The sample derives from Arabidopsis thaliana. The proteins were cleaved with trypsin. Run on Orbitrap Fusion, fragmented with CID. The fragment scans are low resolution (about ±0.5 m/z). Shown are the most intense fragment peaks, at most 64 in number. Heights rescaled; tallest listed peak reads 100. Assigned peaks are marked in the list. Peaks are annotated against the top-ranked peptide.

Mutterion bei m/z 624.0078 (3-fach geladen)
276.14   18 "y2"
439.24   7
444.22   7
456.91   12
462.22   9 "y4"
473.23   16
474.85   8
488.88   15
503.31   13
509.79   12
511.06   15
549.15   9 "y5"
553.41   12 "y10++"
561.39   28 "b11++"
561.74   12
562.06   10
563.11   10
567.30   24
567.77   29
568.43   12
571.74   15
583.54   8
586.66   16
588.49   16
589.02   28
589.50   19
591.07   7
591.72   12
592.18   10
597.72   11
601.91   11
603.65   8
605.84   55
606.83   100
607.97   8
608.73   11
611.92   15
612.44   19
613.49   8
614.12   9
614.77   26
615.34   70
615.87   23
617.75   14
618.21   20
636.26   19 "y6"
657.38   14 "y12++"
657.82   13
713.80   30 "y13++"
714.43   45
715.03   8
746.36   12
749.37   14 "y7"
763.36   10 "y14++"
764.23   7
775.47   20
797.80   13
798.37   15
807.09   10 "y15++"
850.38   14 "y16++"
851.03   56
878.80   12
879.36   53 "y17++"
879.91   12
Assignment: IGSSVIAHEVKLSSGETR
Confidence: near certain
Lower-ranked matches: none in contention
Modified residues: none | Source protein: Acetyl-CoA carboxylase 1 (ACC1, Q38970) | Taxon: Arabidopsis thaliana | Measured neutral mass: 1869.002 Da | Order not fixed by the main ion series: A7-H8, E9-K11, G15-E16, T17-R18